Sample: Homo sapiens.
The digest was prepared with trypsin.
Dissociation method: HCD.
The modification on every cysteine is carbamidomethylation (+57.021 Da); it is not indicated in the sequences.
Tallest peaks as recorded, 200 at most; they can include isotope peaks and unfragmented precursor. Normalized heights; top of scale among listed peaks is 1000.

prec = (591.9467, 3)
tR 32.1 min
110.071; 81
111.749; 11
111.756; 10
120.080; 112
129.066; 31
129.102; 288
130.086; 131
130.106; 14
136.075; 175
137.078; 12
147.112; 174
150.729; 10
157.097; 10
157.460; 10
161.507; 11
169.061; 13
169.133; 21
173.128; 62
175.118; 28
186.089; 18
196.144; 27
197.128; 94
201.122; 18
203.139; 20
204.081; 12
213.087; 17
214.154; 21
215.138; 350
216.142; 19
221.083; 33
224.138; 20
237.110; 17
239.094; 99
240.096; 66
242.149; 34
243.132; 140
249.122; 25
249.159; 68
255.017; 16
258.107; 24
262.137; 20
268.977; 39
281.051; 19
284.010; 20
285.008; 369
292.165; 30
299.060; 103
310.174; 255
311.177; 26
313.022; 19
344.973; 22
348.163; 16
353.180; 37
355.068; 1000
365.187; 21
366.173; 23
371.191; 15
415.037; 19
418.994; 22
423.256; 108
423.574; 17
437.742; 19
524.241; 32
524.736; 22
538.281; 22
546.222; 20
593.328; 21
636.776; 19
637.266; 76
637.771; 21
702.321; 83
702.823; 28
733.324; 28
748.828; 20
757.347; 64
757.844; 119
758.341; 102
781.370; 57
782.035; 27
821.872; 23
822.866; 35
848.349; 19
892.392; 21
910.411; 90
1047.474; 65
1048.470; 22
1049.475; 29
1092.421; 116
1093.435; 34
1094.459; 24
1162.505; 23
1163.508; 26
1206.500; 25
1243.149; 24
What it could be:
1) IEQLQN[Deamidated]HENEDIYK, probability 0.85
2) IEQLQ[Deamidated]NHENEDIYK, probability 0.15
Calculated mass: 1772.8217 Da
Cleavages seen: 10 of 13
Precursor neutral mass: 1772.818 Da
Stretches of unproven order: I1-E2, L4-Q5, N9-E10
Assigned peaks, assuming the first: 110.071 Imm-H, 129.102 y1-H2O, 130.086 y1-NH3, 130.106 y1-H2O isotope, 136.075 Imm-Y, 137.078 Imm-Y isotope, 147.112 y1, 215.138 a2, 216.142 a2 isotope, 243.132 b2, 292.165 y2-H2O, 310.174 y2, 311.177 y2 isotope, 353.180 b3-H2O, 371.191 b3, 423.256 y3, 524.241 y8++, 538.281 y4, 636.776 y10-H2O++, 637.266 y10-NH3++, 637.771 y10-NH3++ isotope, 702.321 y11++, 702.823 y11++ isotope, 757.347 y12-H2O++, 757.844 y12-NH3++, 758.341 y12-NH3++ isotope, 781.370 y6, 821.872 y13-H2O++, 892.392 y7-H2O, 910.411 y7, 1047.474 y8, 1048.470 y8 isotope, 1049.475 y8 2nd isotope, 1162.505 y9, 1163.508 y9 isotope